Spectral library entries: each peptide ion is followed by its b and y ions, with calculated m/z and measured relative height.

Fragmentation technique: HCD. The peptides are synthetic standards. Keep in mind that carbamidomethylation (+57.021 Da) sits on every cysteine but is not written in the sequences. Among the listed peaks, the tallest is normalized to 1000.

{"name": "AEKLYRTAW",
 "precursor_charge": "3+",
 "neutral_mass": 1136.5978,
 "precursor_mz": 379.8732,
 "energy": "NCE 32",
 "mass": [201.087, 205.097, 276.134, 329.182, 381.219, 442.266, 533.283, 696.346, 809.430, 862.478],
 "y": [349, 776, 63, 92, 137, 146, 315, 783, 1000, 89],
 "label": ["b_2+", "y_1+", "y_2+", "b_3+", "b_6++", "b_4+", "y_4+", "y_5+", "y_6+", "b_7+"]}

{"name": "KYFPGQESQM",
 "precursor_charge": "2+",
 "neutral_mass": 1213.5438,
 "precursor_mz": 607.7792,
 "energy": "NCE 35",
 "mass": [150.058, 278.117, 292.166, 297.158, 361.187, 365.149, 425.708, 439.234, 469.224, 536.287, 593.308, 721.367, 776.324, 850.409, 923.393, 937.441, 1065.500],
 "y": [794, 160, 191, 42, 38, 102, 33, 1000, 30, 81, 110, 248, 495, 215, 36, 120, 79],
 "label": ["y_1+", "y_2+", "b_2+", "b_5++", "b_6++", "y_3+", "b_7++", "b_3+", "b_8++", "b_4+", "b_5+", "b_6+", "y_7+", "b_7+", "y_8+", "b_8+", "b_9+"]}

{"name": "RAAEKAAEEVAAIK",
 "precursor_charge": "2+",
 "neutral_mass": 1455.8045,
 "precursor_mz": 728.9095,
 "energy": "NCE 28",
 "mass": [147.113, 260.197, 331.234, 402.271, 428.225, 478.743, 501.340, 528.278, 556.320, 563.796, 599.315, 627.357, 630.382, 655.857, 698.394, 827.437, 956.480, 1029.594, 1055.548, 1126.585, 1197.622, 1310.706],
 "y": [283, 237, 190, 168, 123, 48, 91, 102, 44, 365, 1000, 60, 46, 438, 67, 77, 114, 39, 110, 149, 243, 148],
 "label": ["y_1+", "y_2+", "y_3+", "y_4+", "b_4+", "b_9++", "y_5+", "b_10++", "b_5+", "b_11++", "b_12++", "b_6+", "y_6+", "b_13++", "b_7+", "b_8+", "b_9+", "y_10+", "b_10+", "b_11+", "b_12+", "b_13+"]}